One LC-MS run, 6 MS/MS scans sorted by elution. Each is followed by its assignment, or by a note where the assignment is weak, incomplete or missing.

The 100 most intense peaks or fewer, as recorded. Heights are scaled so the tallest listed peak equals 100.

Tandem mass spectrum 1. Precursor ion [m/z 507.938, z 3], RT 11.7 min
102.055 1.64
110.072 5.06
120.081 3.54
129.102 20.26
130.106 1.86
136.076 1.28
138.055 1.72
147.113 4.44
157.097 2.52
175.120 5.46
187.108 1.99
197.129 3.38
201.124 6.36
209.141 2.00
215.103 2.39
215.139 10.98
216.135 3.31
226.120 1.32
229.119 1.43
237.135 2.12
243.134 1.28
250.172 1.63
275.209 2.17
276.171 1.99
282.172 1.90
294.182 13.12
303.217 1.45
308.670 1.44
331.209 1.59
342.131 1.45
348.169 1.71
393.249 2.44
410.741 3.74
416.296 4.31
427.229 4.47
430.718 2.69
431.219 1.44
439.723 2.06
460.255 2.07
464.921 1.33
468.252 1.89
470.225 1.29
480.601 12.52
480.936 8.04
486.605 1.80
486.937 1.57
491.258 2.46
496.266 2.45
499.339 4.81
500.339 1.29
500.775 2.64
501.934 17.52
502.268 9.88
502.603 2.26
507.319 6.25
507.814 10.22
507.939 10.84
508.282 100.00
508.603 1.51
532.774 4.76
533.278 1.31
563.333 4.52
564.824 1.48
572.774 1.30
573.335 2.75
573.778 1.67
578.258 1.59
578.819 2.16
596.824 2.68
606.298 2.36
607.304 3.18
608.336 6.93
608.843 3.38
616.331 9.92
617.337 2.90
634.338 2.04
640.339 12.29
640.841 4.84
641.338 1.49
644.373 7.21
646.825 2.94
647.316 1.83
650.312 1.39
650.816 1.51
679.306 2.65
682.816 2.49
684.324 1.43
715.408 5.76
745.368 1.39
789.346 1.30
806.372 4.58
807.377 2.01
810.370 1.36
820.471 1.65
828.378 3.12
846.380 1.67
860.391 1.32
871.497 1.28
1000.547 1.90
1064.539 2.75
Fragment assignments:
- y1 +R, 175.120
- y2 +K, 303.217
- y3 +I, 416.296
- y4 +M(+15.99), 563.333
- y4 2+, 282.172
- y7 +SGL, 820.471
- y7 2+, 410.741
- y8 2+ +D, 468.252
- y9 +E, 1064.539
- y9 2+, 532.774
- y10 2+ +K, 596.824
- y11 2+ +S, 640.339
- y11 3+, 427.229
- y12 3+ +I, 464.921
- b2 +EI, 243.134
- b8, 846.380
- y4-CH4SO, 499.339
- y4-CH4SO 2+, 250.172
- y8-CH4SO, 871.497
- y9-CH4SO, 1000.547
- y9-CH4SO 2+, 500.775
- y10-CH4SO 2+, 564.824
- y11-CH4SO 2+, 608.336
- b6-H2O, 684.324
- b8-H2O, 828.378
- a1, 102.055
- a2, 215.139
- precursor-CH4SO 3+, 486.605
- precursor-H2O 3+, 501.934
- precursor 3+, 507.939
- precursor-CH4SO 3+ 13C, 486.937
- y4-CH4SO 13C, 500.339
- precursor-H2O 3+ 13C, 502.268
- precursor-H2O 3+ 13C2, 502.603
- y9 2+ 13C, 533.278
- y11-CH4SO 2+ 13C, 608.843
- y11 2+ 13C, 640.841
- y11 2+ 13C2, 641.338
Assignment: EISKEDSGLM(+15.99)IKR
Conf.: 0.99

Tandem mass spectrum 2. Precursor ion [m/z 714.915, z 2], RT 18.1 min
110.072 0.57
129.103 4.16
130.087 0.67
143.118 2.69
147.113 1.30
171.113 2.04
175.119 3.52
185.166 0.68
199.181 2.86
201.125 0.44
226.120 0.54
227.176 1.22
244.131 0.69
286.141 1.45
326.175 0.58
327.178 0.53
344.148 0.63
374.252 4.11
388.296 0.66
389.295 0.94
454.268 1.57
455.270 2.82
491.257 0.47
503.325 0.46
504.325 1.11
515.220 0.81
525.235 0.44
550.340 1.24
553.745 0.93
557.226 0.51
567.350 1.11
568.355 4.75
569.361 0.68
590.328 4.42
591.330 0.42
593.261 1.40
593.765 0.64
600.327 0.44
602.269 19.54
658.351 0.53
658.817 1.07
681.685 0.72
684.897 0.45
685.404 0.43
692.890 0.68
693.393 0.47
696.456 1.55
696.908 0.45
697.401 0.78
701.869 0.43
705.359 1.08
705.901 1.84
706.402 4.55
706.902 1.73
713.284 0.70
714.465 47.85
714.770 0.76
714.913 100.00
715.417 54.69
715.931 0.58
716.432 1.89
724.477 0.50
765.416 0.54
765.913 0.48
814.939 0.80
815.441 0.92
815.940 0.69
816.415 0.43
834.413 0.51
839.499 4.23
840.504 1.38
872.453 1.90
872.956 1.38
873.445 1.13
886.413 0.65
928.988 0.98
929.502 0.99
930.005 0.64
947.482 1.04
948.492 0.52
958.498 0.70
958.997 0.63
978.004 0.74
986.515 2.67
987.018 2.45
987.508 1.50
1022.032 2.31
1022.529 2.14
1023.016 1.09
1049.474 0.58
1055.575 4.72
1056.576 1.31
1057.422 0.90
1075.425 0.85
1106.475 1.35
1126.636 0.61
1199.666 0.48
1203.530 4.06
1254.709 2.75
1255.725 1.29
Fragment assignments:
- y1 +R, 175.119
- y3 +AK, 374.252
- y5 +TD, 590.328
- y6 +D, 705.359
- y8 +LE, 947.482
- b6, 724.477
- b7 +D, 839.499
- b9 +TD, 1055.575
- b11 +AK, 1254.709
- y10-NH3 2+, 600.327
- a2, 185.166
- precursor-H2O 2+, 705.901
- precursor-NH3 2+, 706.402
- precursor 2+, 714.913
- y5 13C, 591.330
- precursor-NH3 2+ 13C, 706.902
- precursor 2+ 13C, 715.417
- b7 13C, 840.504
- y8 13C, 948.492
- b9 13C, 1056.576
Assignment: LVLRLEDTDAKR
Conf.: 0.99

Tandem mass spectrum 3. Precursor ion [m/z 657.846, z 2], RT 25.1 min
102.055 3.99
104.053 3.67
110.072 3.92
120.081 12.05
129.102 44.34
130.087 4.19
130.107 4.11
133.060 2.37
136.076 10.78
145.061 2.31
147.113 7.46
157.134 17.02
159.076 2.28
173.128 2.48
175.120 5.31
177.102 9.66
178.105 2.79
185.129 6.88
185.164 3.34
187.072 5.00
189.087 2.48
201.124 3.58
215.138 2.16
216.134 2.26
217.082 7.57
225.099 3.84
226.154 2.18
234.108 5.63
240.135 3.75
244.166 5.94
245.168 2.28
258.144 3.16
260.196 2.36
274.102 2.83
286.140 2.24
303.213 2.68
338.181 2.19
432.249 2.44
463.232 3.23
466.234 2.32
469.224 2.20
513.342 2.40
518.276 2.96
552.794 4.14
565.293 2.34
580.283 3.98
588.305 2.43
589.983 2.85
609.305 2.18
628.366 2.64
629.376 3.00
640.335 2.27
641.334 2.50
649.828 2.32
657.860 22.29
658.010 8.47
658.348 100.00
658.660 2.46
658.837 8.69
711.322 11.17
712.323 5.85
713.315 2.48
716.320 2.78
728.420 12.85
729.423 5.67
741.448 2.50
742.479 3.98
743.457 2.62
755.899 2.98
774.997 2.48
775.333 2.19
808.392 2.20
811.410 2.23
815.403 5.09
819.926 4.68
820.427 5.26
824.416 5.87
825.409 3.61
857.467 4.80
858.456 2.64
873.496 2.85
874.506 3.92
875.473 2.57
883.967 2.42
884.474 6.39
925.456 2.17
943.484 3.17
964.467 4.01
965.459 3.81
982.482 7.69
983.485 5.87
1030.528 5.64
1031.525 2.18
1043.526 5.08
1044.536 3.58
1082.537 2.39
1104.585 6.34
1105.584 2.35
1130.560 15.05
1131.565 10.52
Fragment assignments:
- y1 +K, 147.113
- y2 +L, 260.196
- y4 +EE, 518.276
- y6 +PI, 728.420
- y7 +E, 857.467
- y9 +GE, 1043.526
- y10 +S, 1130.560
- b2 +AL, 185.129
- y1-H2O, 129.102
- y1-NH3, 130.087
- a2, 157.134
- a3, 244.166
- int(LSG-H2O), 240.135
- int(LSG), 258.144
- int(SGE), 274.102
- imm E, 102.055
- y1-H2O 13C, 130.107
- a3 13C, 245.168
- y6 13C, 729.423
- y9 13C, 1044.536
- y10 13C, 1131.565
Assignment: ALSGEEPIEELK
Conf.: 0.99

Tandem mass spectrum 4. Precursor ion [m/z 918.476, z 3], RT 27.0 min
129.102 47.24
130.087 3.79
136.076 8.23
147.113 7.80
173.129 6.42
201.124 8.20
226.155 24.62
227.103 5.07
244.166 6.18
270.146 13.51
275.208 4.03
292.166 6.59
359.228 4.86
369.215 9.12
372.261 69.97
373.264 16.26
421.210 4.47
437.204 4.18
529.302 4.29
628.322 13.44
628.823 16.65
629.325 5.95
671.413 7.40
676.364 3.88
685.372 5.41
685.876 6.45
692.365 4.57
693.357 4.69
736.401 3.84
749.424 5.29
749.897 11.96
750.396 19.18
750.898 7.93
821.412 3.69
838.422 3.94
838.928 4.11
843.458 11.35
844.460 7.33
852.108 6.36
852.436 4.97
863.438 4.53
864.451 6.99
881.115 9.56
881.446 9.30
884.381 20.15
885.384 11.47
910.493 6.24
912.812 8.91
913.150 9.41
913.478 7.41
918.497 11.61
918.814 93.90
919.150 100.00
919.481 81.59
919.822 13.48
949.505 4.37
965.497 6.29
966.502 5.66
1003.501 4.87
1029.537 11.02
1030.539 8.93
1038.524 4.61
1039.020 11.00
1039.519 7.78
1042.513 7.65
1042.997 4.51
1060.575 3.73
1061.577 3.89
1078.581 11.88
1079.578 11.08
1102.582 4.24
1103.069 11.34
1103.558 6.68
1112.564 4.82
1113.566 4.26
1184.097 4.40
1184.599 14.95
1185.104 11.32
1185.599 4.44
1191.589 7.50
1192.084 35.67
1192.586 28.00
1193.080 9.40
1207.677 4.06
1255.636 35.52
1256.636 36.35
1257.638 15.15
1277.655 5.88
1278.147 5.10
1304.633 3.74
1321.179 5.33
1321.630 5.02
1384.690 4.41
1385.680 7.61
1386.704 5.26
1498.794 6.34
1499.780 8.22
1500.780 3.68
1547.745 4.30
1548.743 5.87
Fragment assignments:
- y1 +K, 147.113
- y2 +K, 275.208
- y3 +P, 372.261
- y6 +LAD, 671.413
- y8 +GD, 843.458
- y9 +W, 1029.537
- y11 +PE, 1255.636
- y11 2+, 628.322
- y12 +E, 1384.690
- y13 +Y, 1547.745
- y14 2+ +K, 838.422
- y18 2+, 1038.524
- y19 2+ +K, 1102.582
- b2 +IS, 201.124
- b7, 749.424
- b8 +D, 864.451
- b9 +T, 965.497
- b10 +I, 1078.581
- b12 2+ +KY, 685.372
- b13 +E, 1498.794
- b13 2+, 749.897
- b21 2+, 1191.589
- y1-H2O, 129.102
- y1-NH3, 130.087
- b3-H2O, 270.146
- b4-H2O, 369.215
- b10-H2O, 1060.575
- b12-H2O 2+, 676.364
- a2, 173.129
- precursor-NH3 3+, 912.812
- int(PK), 226.155
- int(EP), 227.103
- int(YK), 292.166
- int(KYE), 421.210
- int(SSVY), 437.204
- imm Y, 136.076
- y3 13C, 373.264
- y11 2+ 13C, 628.823
- y11 2+ 13C2, 629.325
- b12 2+ 13C, 685.876
- b13 2+ 13C, 750.396
- b13 2+ 13C2, 750.898
- y14 2+ 13C, 838.928
- y8 13C, 844.460
- precursor-NH3 3+ 13C, 913.150
- precursor-NH3 3+ 13C2, 913.478
- b9 13C, 966.502
- y9 13C, 1030.539
- y18 2+ 13C, 1039.020
- y18 2+ 13C2, 1039.519
- b10-H2O 13C, 1061.577
- b10 13C, 1079.578
- y11 13C, 1256.636
- y11 13C2, 1257.638
- y13 13C, 1548.743
Assignment: ISSVYKADTIKYEPEWGDLADPKK
Conf.: 0.99

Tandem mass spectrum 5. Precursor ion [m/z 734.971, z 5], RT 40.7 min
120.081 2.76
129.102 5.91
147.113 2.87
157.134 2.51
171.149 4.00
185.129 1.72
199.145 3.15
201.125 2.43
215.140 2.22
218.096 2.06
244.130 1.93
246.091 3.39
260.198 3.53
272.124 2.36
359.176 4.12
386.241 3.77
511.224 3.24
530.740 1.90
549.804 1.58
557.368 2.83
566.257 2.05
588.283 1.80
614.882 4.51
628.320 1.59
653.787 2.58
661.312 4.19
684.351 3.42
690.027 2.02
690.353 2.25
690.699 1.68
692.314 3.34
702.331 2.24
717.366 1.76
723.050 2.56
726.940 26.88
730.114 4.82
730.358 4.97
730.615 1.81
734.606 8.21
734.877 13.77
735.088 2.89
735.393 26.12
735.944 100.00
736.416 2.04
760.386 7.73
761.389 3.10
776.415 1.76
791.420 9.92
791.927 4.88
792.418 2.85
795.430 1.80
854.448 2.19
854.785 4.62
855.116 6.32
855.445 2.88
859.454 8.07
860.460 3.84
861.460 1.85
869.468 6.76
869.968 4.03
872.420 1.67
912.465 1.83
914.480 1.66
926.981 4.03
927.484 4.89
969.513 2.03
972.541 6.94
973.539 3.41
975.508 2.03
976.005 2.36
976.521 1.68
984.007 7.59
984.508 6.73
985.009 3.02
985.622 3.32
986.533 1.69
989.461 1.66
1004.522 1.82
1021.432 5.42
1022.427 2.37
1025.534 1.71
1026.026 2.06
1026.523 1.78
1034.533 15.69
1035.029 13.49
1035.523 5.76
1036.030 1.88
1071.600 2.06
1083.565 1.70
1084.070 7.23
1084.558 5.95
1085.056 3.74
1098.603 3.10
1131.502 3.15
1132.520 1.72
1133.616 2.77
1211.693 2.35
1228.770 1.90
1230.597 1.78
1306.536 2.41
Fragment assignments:
- y1 +K, 147.113
- y4 +PAA, 386.241
- y12 2+, 684.351
- y14 2+ +TI, 791.420
- y16 2+ +GV, 869.468
- y17 2+ +D, 926.981
- y18 2+ +N, 984.007
- y19 2+ +T, 1034.533
- y19 3+, 690.027
- y20 2+ +V, 1084.070
- y20 3+, 723.050
- y21 2+ +V, 1133.616
- b6, 692.314
- b9 +VDD, 1021.432
- b9 2+, 511.224
- b12 2+ +LGD, 653.787
- y1-H2O, 129.102
- y2-NH3, 201.125
- y18-NH3 2+, 975.508
- y19-H2O 2+, 1025.534
- int(GDV), 272.124
- y14 2+ 13C, 791.927
- y16 2+ 13C, 869.968
- y17 2+ 13C, 927.484
- y18-NH3 2+ 13C, 976.005
- y18 2+ 13C, 984.508
- y18 2+ 13C2, 985.009
- b9 13C, 1022.427
- y19-H2O 2+ 13C, 1026.026
- y19-H2O 2+ 13C2, 1026.523
- y19 2+ 13C, 1035.029
- y19 2+ 13C2, 1035.523
- y19 2+ 13C3, 1036.030
Assignment: GMDKM(+15.99)LVDDLGDVVVTNDGVTILREMSVEHPAAK
Conf.: 0.55
Lower-ranked matches: GM(+15.99)DKMLVDDLGDVVVTNDGVTILREMSVEHPAAK (prob. 0.35)
Too few site-determining ions to place the modification firmly.
Probable co-eluting peptide: NMITGASQADAAVLVVNVDDAK, charge 3, m/z 734.71; its peaks: b2 246.091, b3 359.176, b6 588.283, y7 760.386, y8 859.454, y9 972.541

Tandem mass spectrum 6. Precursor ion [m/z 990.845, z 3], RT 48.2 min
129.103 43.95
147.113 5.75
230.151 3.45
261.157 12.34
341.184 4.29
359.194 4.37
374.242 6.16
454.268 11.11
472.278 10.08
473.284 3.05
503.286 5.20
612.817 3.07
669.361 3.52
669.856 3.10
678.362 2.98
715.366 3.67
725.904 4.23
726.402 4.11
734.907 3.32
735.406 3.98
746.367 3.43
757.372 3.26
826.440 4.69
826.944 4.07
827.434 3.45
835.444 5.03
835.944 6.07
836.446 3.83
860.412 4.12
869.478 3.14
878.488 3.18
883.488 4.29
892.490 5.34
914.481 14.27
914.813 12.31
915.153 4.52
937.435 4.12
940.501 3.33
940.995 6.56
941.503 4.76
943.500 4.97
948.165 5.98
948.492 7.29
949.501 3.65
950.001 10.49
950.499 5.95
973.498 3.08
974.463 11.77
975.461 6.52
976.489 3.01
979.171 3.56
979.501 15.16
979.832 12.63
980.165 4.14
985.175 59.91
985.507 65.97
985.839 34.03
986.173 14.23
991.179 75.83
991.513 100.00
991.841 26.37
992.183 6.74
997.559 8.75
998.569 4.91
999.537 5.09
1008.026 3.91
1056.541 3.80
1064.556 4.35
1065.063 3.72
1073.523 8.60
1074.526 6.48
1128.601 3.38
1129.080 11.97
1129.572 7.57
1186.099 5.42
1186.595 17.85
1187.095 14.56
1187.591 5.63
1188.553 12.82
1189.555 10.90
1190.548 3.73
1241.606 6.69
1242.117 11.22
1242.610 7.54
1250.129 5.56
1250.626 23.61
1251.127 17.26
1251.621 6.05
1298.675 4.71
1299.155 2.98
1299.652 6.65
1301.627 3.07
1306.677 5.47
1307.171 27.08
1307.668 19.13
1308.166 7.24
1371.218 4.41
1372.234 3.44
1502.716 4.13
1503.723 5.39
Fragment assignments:
- y1 +K, 147.113
- y2 +N, 261.157
- y3 +L, 374.242
- y4 +E, 503.286
- y6 +NE, 746.367
- y7 +N, 860.412
- y8 +N, 974.463
- y9 +V, 1073.523
- y10 +D, 1188.553
- y11 +I, 1301.627
- y13 +SN, 1502.716
- y19 2+, 1128.601
- y20 2+ +D, 1186.099
- y21 2+ +Q, 1250.129
- y22 2+ +L, 1306.677
- b3 +ETK, 359.194
- b4 +L, 472.278
- b6 +QD, 715.366
- b11 2+, 678.362
- b12 2+ +L, 734.907
- b14 2+ +SN, 835.444
- b22 2+, 1299.155
- y1-H2O, 129.103
- y21-NH3 2+, 1241.606
- b3-H2O, 341.184
- b4-H2O, 454.268
- b10-H2O 2+, 612.817
- b11-H2O 2+, 669.361
- b12-H2O 2+, 725.904
- b14-H2O 2+, 826.440
- b15-NH3 2+, 883.488
- b16-H2O 2+, 940.501
- b16-NH3 2+, 940.995
- precursor-NH3 3+, 985.175
- int(TK), 230.151
- b4 13C, 473.284
- b12-H2O 2+ 13C, 726.402
- b12 2+ 13C, 735.406
- b14-H2O 2+ 13C, 826.944
- b14 2+ 13C, 835.944
- b14 2+ 13C2, 836.446
- b16-NH3 2+ 13C, 941.503
- y8 13C, 975.461
- precursor-NH3 3+ 13C, 985.507
- precursor-NH3 3+ 13C2, 985.839
- precursor-NH3 3+ 13C3, 986.173
- y9 13C, 1074.526
- y10 13C, 1189.555
- y10 13C2, 1190.548
- y21-NH3 2+ 13C, 1242.117
- y21-NH3 2+ 13C2, 1242.610
- b22 2+ 13C, 1299.652
- y13 13C, 1503.723
Assignment: ETKLQDEIERILSNIDVNNNEELNK
Conf.: 0.99

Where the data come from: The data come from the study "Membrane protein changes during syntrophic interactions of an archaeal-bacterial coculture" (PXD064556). Organisms in this study: Nitratidesulfovibrio vulgaris str. Hildenborough and Methanococcus maripaludis S2. Recorded for this sample: treatment: monoculture; material: whole cells; medium: CCMA medium, anaerobic, 37 °C; time: stationary phase. The digestion used trypsin. Measured on Orbitrap Exploris 480 (HCD).